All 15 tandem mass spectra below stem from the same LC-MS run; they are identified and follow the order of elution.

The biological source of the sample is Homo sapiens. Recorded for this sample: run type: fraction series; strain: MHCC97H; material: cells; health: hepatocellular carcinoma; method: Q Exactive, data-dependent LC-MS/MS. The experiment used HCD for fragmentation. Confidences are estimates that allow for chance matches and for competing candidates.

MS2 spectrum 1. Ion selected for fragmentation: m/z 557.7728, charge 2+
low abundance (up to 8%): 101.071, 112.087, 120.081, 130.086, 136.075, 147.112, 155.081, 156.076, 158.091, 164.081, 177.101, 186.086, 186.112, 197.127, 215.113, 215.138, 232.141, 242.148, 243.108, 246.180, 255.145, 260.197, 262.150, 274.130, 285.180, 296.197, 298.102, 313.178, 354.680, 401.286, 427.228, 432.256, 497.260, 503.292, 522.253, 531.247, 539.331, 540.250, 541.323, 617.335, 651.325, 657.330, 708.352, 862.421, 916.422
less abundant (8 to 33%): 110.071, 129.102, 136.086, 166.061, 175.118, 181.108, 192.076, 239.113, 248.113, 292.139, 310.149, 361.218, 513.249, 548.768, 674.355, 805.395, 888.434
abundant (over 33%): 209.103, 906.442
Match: AHTMGNATVGR, 99%
Theoretical neutral mass: 1113.5349 Da
Backbone bonds with an ion: 9 of 10
From protein: Lamina-associated polypeptide 2, isoform alpha (TMPO, P42166)
Residues: 640-650
Ion assignments:
  209.103 b2
  906.442 y9
  110.071 imm(H)
  805.395 y8
  674.355 y7
  175.118 y1
  181.108 a2
  310.149 b3
  513.249 y10-H2O++
  888.434 y9-H2O
  292.139 b3-H2O
  548.768 p-H2O++
  239.113 HT internal
  158.091 y1-NH3
  522.253 y10++
  215.113 y2-NH3
  232.141 y2
  112.087 imm(R-NH3)
  617.335 y6
  503.292 y5
  186.086 NA internal
  243.108 GNA internal
  432.256 y4
  657.330 y7-NH3

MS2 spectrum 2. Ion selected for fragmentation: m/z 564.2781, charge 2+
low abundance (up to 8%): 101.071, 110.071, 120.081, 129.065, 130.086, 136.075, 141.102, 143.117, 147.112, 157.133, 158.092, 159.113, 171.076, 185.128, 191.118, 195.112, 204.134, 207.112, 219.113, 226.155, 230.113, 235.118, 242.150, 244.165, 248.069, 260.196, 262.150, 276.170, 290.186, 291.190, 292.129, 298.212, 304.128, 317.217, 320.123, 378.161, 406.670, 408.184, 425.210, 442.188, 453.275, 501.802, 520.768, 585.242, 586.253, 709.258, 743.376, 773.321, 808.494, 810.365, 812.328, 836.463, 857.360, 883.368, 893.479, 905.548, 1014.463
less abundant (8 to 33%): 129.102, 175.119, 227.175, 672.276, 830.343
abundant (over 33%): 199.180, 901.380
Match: IIAGTSC(cam)YSR, 99%
Theoretical neutral mass: 1126.5441 Da
Backbone bonds with an ion: 9 of 9
From protein: Serine hydroxymethyltransferase, cytosolic (SHMT1, P34896)
Residues: 198-207
Ion assignments:
  901.380 y8
  199.180 a2
  227.175 b2
  830.343 y7
  672.276 y5
  175.119 y1
  1014.463 y9
  883.368 y8-H2O
  773.321 y6
  136.075 imm(Y)
  585.242 y4
  185.128 IA internal
  157.133 IA-CO internal
  425.210 y3
  262.150 y2
  812.328 y7-H2O
  406.670 y7-H2O++
  408.184 y3-NH3
  442.188 y8-H2O++
  158.092 y1-NH3
  230.113 AGT internal
  298.212 b3
  378.161 y6-H2O++
  101.071 AG-CO internal
  129.065 AG internal
  242.150 IAG internal
  248.069 SC(cam) internal

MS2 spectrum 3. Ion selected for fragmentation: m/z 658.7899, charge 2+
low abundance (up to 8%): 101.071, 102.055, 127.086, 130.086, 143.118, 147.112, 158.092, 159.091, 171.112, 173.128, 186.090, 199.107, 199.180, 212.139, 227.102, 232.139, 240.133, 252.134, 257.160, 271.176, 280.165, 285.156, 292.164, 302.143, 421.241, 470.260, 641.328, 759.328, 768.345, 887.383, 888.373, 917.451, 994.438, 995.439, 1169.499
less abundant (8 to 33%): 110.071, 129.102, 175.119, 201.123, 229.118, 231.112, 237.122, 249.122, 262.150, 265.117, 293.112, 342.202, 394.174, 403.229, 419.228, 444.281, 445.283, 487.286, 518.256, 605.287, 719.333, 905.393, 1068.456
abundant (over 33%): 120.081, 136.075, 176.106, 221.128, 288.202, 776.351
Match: FTYEGNSN(deam)DIR, 99%
Theoretical neutral mass: 1315.5681 Da
Backbone bonds with an ion: 10 of 10
From protein: Drebrin-like protein (DBNL, Q9UJU6)
Residues: 31-41
Ion assignments:
  288.202 y2
  136.075 imm(Y)
  120.081 imm(F)
  776.351 y7
  221.128 a2
  403.229 y3
  1068.456 y9
  905.393 y8
  175.119 y1
  265.117 TY internal
  249.122 b2
  231.112 b2-H2O
  237.122 TY-CO internal
  293.112 YE internal
  229.118 DI internal
  394.174 b3-H2O
  605.287 y5
  201.123 DI-CO internal
  518.256 y4
  719.333 y6
  887.383 y8-H2O
  888.373 y8-NH3
  759.328 y7-NH3
  158.092 y1-NH3
  1169.499 y10
  102.055 imm(E)
  271.176 y2-NH3

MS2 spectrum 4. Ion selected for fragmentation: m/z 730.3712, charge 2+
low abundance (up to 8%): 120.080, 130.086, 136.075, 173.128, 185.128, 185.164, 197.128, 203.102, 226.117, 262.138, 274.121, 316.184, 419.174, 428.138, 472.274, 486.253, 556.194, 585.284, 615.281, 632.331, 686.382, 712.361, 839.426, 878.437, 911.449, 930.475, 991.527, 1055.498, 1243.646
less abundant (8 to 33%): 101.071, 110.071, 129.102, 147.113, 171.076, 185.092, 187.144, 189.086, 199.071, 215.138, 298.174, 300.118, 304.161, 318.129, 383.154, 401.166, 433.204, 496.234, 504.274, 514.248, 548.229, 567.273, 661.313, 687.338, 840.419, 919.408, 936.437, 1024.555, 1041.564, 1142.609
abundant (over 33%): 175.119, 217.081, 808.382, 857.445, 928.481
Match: SETTLAQPQSLER, 99%
Theoretical neutral mass: 1458.7314 Da
Backbone bonds with an ion: 9 of 12
From protein: UBX domain-containing protein 6 (UBXN6, Q9BZV1)
Residues: 243-255
Ion assignments:
  928.481 y8
  857.445 y7
  217.081 b2
  175.119 y1
  401.166 b4-H2O
  1041.564 y9
  189.086 a2
  304.161 y2
  300.118 b3-H2O
  185.092 TT-H2O internal
  840.419 y7-NH3
  298.174 TTL-H2O internal
  514.248 b5-H2O
  318.129 b3
  101.071 imm(Q)
  1142.609 y10
  215.138 TL internal
  504.274 y4
  187.144 TL-CO internal
  199.071 b2-H2O
  839.426 y7-H2O
  585.284 b6-H2O
  1243.646 y11
  911.449 y8-NH3
  712.361 y6-NH3
  316.184 TTL internal
  419.174 b4
  185.128 LA internal
  226.117 QP internal
  203.102 TT internal
  197.128 TL-H2O internal
  632.331 y5

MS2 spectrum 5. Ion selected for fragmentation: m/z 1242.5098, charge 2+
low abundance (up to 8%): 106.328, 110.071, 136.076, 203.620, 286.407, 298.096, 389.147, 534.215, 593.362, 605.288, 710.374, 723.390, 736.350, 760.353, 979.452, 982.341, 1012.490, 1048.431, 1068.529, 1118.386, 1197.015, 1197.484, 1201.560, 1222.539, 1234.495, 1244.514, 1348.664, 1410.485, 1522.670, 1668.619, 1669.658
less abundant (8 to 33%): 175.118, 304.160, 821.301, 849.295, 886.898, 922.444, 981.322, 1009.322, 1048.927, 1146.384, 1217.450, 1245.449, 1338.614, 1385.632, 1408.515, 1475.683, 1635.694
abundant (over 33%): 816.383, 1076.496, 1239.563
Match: IC(cam)DC(cam)YHC(cam)HVYPYPNTAEER, 99%
Theoretical neutral mass: 2483.0093 Da
Backbone bonds with an ion: 12 of 18
From protein: V-type proton ATPase 116 kDa subunit a 2 (ATP6V0A2, Q9Y487)
Residues: 241-259
Ion assignments:
  1076.496 y9
  1239.563 y10
  816.383 y7
  175.118 y1
  1245.449 b9
  1408.515 b10
  1475.683 y12
  1146.384 b8
  821.301 a6
  304.160 y2
  1338.614 y11
  1009.322 b7
  1635.694 y13
  849.295 b6
  1217.450 a9
  886.898 y14++
  298.096 HC(cam) internal
  1118.386 a8
  1048.431 y16++
  605.288 y5
  1668.619 b12
  979.452 y8
  389.147 b3
  110.071 imm(H)
  1222.539 y10-NH3
  136.076 imm(Y)

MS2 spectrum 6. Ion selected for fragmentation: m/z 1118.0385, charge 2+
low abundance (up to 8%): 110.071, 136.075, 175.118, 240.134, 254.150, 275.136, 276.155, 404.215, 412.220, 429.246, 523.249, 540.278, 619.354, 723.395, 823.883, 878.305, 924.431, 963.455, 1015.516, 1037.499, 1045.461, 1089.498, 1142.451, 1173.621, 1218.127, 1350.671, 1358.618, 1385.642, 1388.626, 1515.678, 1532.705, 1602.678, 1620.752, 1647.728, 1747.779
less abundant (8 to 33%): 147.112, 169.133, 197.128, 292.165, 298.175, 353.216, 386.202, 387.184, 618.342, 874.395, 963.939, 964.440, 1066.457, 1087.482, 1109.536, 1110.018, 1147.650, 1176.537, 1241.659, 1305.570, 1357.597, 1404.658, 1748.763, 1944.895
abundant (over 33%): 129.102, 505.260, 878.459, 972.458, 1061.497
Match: YKPVTNQ(deam)VEC(cam)HPYLTQEK, 95%
Theoretical neutral mass: 2234.0678 Da
Backbone bonds with an ion: 11 of 17
Ion assignments:
  129.102 y1-H2O
  972.458 y16++
  878.459 y7
  505.260 y4
  169.133 PV-CO internal
  964.440 y16-NH3++ isotope
  618.342 y5
  874.395 y14++
  197.128 PV internal
  292.165 b2
  298.175 PVT internal
  963.939 y16-NH3++
  386.202 y3-H2O
  387.184 y3-NH3
  1109.536 p-NH3++
  147.112 y1
  1357.597 b11
  823.883 y13++
  412.220 PVTN internal
  1015.516 y8
  136.075 imm(Y)
  275.136 b2-NH3
  1747.779 y14
  963.455 y16-H2O++
  1515.678 y12-NH3
  110.071 imm(H)
  1532.705 y12
  276.155 y2
  1385.642 y11-H2O
  404.215 y3

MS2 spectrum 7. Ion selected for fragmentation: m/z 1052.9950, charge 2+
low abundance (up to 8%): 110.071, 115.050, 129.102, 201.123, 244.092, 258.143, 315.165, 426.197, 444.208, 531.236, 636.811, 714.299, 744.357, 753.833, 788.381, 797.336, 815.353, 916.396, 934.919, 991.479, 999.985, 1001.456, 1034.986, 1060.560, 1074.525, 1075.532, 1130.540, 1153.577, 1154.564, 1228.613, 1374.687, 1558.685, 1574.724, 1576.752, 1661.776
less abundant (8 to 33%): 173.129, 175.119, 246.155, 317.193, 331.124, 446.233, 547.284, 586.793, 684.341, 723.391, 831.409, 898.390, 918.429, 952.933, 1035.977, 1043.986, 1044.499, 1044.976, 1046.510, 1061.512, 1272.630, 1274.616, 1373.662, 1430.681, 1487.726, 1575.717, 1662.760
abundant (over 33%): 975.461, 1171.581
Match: SLGGESSGGTTPVGSFHTEAAR, 99%
Theoretical neutral mass: 2103.9821 Da
Backbone bonds with an ion: 20 of 21
From protein: Rho guanine nucleotide exchange factor 11 (ARHGEF11, O15085)
Residues: 1452-1473
Ion assignments:
  1171.581 y11
  975.461 y9
  684.341 y6
  1272.630 y12
  547.284 y5
  317.193 y3
  1044.499 p-NH3++
  173.129 a2
  175.119 y1
  1487.726 y15
  831.409 y7
  918.429 y8
  1043.986 p-H2O++
  446.233 y4
  1430.681 y14
  952.933 y20++
  1373.662 y13
  246.155 y2
  331.124 GGES internal
  244.092 GGE internal
  1154.564 y11-NH3
  916.396 b11-H2O
  426.197 b5-H2O
  1661.776 y17
  815.353 b10-H2O
  110.071 imm(H)
  1153.577 y11-H2O
  1075.532 y10 isotope
  1074.525 y10
  201.123 b2
  744.357 y15++
  1574.724 y16
  258.143 b3
  444.208 b5
  714.299 b9-H2O
  315.165 b4
  1130.540 b13
  636.811 y12++
  115.050 GG internal
  1558.685 b17
  531.236 b6

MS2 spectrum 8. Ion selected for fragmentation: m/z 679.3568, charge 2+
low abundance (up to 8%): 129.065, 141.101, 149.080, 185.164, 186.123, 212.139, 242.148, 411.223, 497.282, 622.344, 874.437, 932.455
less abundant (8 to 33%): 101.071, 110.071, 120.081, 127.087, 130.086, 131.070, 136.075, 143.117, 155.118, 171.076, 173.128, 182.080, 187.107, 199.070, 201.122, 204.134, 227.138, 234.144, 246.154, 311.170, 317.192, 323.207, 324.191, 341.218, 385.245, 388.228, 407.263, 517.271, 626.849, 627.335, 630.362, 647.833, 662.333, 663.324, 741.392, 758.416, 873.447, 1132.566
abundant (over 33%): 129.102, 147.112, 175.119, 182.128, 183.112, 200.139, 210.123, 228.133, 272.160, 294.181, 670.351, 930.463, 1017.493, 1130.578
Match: QVLSGDQLEAAAR, 99%
Theoretical neutral mass: 1356.6997 Da
Backbone bonds with an ion: 11 of 12
From protein: Condensin complex subunit 1 (NCAPD2, Q15021)
Residues: 347-359
Ion assignments:
  200.139 a2
  1130.578 y11
  1017.493 y10
  183.112 LS-H2O internal
  175.119 y1
  228.133 b2
  930.463 y9
  210.123 b2-H2O
  670.351 p-H2O++
  758.416 y7
  388.228 y4
  517.271 y5
  630.362 y6
  101.071 a1
  323.207 b3-H2O
  341.218 b3
  741.392 y7-NH3
  873.447 y8
  317.192 y3
  201.122 LS internal
  246.154 y2
  324.191 b3-NH3
  173.128 LS-CO internal
  411.223 b4-NH3
  242.148 QL internal

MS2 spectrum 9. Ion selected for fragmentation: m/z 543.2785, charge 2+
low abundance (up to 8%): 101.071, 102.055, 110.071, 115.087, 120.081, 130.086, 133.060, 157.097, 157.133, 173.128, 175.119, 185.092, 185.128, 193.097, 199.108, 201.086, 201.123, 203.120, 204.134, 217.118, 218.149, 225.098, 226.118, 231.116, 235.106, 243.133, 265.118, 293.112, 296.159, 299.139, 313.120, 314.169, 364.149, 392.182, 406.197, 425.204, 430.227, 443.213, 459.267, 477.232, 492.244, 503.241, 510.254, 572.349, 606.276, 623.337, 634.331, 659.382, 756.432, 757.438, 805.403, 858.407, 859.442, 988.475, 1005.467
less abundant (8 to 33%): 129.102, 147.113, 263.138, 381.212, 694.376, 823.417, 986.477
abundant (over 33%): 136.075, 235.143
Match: VYEALEYAK, 99%
Theoretical neutral mass: 1084.5441 Da
Backbone bonds with an ion: 8 of 8
From protein: Regulator of microtubule dynamics protein 1 (RMDN1, Q96DB5)
Residues: 143-151
Ion assignments:
  136.075 imm(Y)
  235.143 a2
  823.417 y7
  381.212 y3
  694.376 y6
  129.102 y1-H2O
  263.138 b2
  986.477 y8
  147.113 y1
  293.112 YE internal
  218.149 y2
  314.169 EAL internal
  510.254 y4
  265.118 YE-CO internal
  623.337 y5
  364.149 YEA internal
  243.133 LE internal
  805.403 y7-H2O
  201.086 EA internal
  102.055 imm(E)
  130.086 y1-NH3
  443.213 EALE internal
  185.128 AL internal
  201.123 y2-NH3
  492.244 y4-H2O
  477.232 YEAL internal
  406.197 LEY internal
  157.133 AL-CO internal
  392.182 b3
  296.159 EAL-H2O internal
  235.106 YA internal

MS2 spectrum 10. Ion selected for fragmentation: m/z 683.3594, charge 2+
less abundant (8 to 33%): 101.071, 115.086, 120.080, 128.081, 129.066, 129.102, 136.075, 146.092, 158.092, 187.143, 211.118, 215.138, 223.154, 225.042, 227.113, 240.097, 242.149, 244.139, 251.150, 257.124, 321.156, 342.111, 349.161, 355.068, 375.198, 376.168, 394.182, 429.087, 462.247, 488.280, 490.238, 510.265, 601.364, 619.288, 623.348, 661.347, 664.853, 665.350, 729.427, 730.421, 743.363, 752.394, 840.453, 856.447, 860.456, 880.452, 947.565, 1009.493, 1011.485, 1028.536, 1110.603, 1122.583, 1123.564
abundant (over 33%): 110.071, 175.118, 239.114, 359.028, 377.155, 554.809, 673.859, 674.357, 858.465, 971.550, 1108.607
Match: QQHIEQLLAER selected as M+1, 90%
Theoretical neutral mass: 1363.7208 Da
Backbone bonds with an ion: 8 of 10
Ion assignments:
  858.465 y7
  175.118 y1
  674.357 p-NH3++
  110.071 imm(H)
  377.155 b3-NH3
  673.859 p-H2O++
  971.550 y8
  1108.607 y9
  239.114 b2-H2O
  554.809 y9++
  729.427 y6
  223.154 HI-CO internal
  375.198 y3
  251.150 HI internal
  488.280 y4
  376.168 b3-H2O
  490.238 b4-NH3
  394.182 b3
  619.288 b5-NH3
  158.092 y1-NH3
  242.149 QL internal
  257.124 b2
  101.071 a1
  601.364 y5
  840.453 y7-H2O
  240.097 b2-NH3

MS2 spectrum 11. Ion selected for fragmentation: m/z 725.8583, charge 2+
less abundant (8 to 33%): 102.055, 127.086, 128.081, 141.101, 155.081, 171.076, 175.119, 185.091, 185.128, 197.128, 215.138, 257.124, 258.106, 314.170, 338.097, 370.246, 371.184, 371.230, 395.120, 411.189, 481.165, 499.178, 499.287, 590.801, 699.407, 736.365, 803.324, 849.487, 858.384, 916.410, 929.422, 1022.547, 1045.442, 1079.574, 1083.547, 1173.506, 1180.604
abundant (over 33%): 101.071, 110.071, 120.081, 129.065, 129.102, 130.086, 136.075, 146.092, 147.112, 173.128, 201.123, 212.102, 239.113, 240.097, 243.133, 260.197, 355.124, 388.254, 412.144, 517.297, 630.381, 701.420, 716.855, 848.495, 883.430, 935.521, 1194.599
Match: QQDGSSFALEQLK, 99%
Theoretical neutral mass: 1449.7100 Da
Backbone bonds with an ion: 11 of 12
From protein: 3-hydroxyisobutyryl-CoA hydrolase, mitochondrial (HIBCH, Q6NVY1)
Residues: 285-297
Ion assignments:
  240.097 b2-NH3
  129.102 y1-H2O
  716.855 p-H2O++
  147.112 y1
  101.071 a1
  120.081 imm(F)
  701.420 y6
  130.086 y1-NH3
  517.297 y4
  355.124 b3-NH3
  260.197 y2
  630.381 y5
  412.144 b4-NH3
  935.521 y8
  243.133 LE internal
  1194.599 y11
  239.113 b2-H2O
  848.495 y7
  388.254 y3
  102.055 imm(E)
  803.324 b8-H2O
  371.230 y3-NH3
  1079.574 y10
  370.246 y3-H2O
  499.287 y4-H2O
  215.138 LE-CO internal
  499.178 b5-NH3
  1022.547 y9
  257.124 b2
  916.410 b9-H2O
  258.106 EQ internal
  1173.506 b11-H2O
  314.170 ALE internal
  185.128 AL internal

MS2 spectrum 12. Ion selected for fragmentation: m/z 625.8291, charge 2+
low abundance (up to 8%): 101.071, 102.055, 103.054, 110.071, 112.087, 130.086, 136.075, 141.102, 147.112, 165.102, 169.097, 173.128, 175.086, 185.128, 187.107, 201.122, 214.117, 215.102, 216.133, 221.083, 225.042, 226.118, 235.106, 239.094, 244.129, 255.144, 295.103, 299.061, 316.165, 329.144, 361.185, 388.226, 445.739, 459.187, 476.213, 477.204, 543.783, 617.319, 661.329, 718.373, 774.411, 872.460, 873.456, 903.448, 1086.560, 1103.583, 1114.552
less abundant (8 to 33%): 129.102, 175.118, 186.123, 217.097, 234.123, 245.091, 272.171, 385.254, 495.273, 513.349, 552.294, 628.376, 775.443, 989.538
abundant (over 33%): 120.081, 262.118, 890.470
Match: FNVDFDKLPR, 99%
Theoretical neutral mass: 1249.6455 Da
Backbone bonds with an ion: 9 of 9
From protein: E3 ubiquitin-protein ligase RNF213 (RNF213, Q63HN8)
Residues: 2361-2370
Ion assignments:
  120.081 imm(F)
  262.118 b2
  890.470 y7
  513.349 y4
  272.171 y2
  775.443 y6
  989.538 y8
  628.376 y5
  245.091 b2-NH3
  385.254 y3
  175.118 y1
  186.123 NV-CO internal
  495.273 y8++
  552.294 y9++
  234.123 a2
  445.739 y7++
  255.144 y2-NH3
  214.117 NV internal
  388.226 y6++
  1103.583 y9
  476.213 b4
  872.460 y7-H2O
  187.107 VD-CO internal
  361.185 b3
  459.187 b4-NH3
  617.319 p-NH3++
  329.144 NVD internal
  215.102 VD internal
  244.129 DK internal
  1086.560 y9-NH3
  112.087 imm(R-NH3)
  543.783 y9-NH3++
  216.133 DK-CO internal

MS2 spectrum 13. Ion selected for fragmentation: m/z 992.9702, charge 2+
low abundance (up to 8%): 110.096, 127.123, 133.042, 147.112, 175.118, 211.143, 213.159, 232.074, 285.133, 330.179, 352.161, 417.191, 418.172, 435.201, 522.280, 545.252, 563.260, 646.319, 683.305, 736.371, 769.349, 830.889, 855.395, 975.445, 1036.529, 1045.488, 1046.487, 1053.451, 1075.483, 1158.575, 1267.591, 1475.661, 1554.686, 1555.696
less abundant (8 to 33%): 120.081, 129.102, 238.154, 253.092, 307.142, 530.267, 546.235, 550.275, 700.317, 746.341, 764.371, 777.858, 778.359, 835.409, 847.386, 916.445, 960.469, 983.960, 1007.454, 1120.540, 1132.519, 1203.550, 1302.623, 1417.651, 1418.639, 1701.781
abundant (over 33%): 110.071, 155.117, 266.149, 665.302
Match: (ac)-LQFHDVAGDIFHQQC(cam)K, 99%
Theoretical neutral mass: 1983.9261 Da
Backbone bonds with an ion: 13 of 15
From protein: Glucose-6-phosphate 1-dehydrogenase (G6PD, P11413)
Residues: 371-386
Ion assignments:
  266.149 b2-H2O
  110.071 imm(H)
  665.302 b5-H2O
  983.960 p-H2O++
  764.371 b6-H2O
  700.317 y5
  1701.781 y14
  129.102 y1-H2O
  1203.550 y10
  1007.454 b9-H2O
  546.235 y4-NH3
  120.081 imm(F)
  1132.519 y9
  307.142 y2
  550.275 b4-H2O
  960.469 y7
  778.359 y13++ isotope
  253.092 HD internal
  1302.623 y11
  835.409 b7-H2O
  1417.651 y12
  777.858 y13++
  847.386 y6
  1120.540 b10-H2O
  418.172 y3-NH3
  563.260 y4
  417.191 y3-H2O
  435.201 y3
  545.252 y4-H2O
  147.112 y1
  133.042 imm(C(cam))
  769.349 y13-NH3++
  285.133 FH internal
  830.889 b14-H2O++
  352.161 HDV internal
Probably mixed in: FSLC(cam)SDNLEGISEGPSNR/2 at m/z 991.45, with y1 175.118, y5 530.267, y7 746.341, y9 916.445, y10 1045.488, y11 1158.575

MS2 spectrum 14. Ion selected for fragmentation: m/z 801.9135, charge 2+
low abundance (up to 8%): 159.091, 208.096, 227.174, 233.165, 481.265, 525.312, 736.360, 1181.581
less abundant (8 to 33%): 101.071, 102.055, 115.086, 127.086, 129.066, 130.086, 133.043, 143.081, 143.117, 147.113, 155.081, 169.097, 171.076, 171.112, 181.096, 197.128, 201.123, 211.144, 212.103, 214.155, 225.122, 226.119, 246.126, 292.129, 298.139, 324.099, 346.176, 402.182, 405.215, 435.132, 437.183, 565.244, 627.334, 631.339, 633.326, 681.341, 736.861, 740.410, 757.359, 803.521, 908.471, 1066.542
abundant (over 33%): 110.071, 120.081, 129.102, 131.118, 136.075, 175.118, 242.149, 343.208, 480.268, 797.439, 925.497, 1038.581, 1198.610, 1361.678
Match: LQYC(cam)LQGLFHPAR, 99%
Theoretical neutral mass: 1601.8137 Da
Backbone bonds with an ion: 9 of 12
From protein: Splicing factor 3B subunit 1 (SF3B1, O75533)
Residues: 1247-1259
Ion assignments:
  242.149 b2
  343.208 y3
  120.081 imm(F)
  797.439 y7
  925.497 y8
  1361.678 y11
  136.075 imm(Y)
  110.071 imm(H)
  1198.610 y10
  175.118 y1
  1038.581 y9
  480.268 y4
  225.122 b2-NH3
  627.334 y5
  324.099 YC(cam) internal
  101.071 imm(Q)
  405.215 b3
  133.043 imm(C(cam))
  908.471 y8-NH3
  681.341 y11++
  736.861 y12-NH3++
  437.183 YC(cam)L internal
  143.117 GL-CO internal
  565.244 b4
  169.097 PA internal
  171.112 GL internal
  402.182 C(cam)LQ internal
  214.155 a2
  292.129 QY internal
  1181.581 y10-NH3

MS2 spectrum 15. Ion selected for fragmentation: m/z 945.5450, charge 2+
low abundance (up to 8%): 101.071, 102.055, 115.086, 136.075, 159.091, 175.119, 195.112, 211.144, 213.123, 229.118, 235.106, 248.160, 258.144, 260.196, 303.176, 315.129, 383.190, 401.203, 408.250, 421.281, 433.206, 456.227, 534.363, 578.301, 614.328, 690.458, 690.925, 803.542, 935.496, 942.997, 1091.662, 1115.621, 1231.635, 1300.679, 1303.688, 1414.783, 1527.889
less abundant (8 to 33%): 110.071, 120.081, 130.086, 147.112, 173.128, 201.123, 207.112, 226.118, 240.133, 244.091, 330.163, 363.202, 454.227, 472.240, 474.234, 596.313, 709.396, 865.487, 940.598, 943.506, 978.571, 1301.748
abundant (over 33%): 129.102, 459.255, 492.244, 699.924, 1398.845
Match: SFKEPPLLLGVLHPNTK, 99%
Theoretical neutral mass: 1889.0775 Da
Backbone bonds with an ion: 11 of 16
From protein: Adipocyte plasma membrane-associated protein (APMAP, Q9HDC9)
Residues: 71-87
Ion assignments:
  129.102 y1-H2O
  492.244 b4
  1398.845 y13
  699.924 y13++
  459.255 y4
  474.234 b4-H2O
  147.112 y1
  207.112 a2
  120.081 imm(F)
  865.487 y8
  240.133 KE-H2O internal
  363.202 b3
  110.071 imm(H)
  978.571 y9
  130.086 y1-NH3
  709.396 y6
  596.313 y5
  195.112 PP internal
  248.160 y2
  258.144 KE internal
  421.281 PPLL internal
  235.106 b2
  1527.889 y14
  578.301 y5-H2O
  211.144 PL internal
  690.925 y13-H2O++
  1091.662 y10
  534.363 PPLLL internal
  102.055 imm(E)